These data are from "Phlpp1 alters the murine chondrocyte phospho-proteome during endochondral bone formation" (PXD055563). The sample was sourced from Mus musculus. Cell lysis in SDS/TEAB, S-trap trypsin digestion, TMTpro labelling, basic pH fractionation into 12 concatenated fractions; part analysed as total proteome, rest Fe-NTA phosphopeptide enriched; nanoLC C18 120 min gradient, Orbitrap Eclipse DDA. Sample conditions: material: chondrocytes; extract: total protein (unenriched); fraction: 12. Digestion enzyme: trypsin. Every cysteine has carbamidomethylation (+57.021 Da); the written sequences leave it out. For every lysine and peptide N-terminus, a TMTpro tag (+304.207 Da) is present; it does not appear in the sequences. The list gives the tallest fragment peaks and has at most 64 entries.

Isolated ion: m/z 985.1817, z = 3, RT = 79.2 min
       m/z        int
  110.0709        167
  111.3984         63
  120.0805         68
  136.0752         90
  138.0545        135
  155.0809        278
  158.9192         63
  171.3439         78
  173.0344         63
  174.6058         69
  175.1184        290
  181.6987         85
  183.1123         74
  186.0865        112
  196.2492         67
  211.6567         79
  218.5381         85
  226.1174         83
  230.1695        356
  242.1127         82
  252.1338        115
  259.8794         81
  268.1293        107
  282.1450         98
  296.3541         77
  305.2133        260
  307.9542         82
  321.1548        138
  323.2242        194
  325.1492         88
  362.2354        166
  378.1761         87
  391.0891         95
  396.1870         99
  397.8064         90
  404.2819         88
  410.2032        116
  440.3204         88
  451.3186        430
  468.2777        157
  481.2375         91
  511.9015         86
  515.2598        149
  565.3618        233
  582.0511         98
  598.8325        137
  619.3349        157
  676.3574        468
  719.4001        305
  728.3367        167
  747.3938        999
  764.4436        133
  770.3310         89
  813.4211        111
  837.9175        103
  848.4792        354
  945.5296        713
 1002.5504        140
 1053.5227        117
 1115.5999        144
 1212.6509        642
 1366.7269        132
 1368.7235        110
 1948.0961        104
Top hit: GEQGAPGPSGFQGLPGPP(ox)GPPGEGGK, possible
Measured neutral mass: 2952.523 Da
Assigned peaks: {"immonium F": 120.0805, "internal PG": 155.0809, "internal QG": 186.0865, "internal GAP": 226.1174, "internal GPS": 242.1127, "internal PGP": 252.1338, "internal GPP(ox)": 268.1293, "whole tag": 305.2133, "internal GPP(ox)G": 325.1492, "b1": 362.2354, "internal PGPSG": 396.1870, "y1": 451.3186, "y3": 565.3618, "b3": 619.3349, "b4": 676.3574, "a5": 719.4001, "b5": 747.3938, "y6": 848.4792, "y7": 945.5296, "y8": 1002.5504, "y9": 1115.5999, "y10": 1212.6509, "y12": 1366.7269}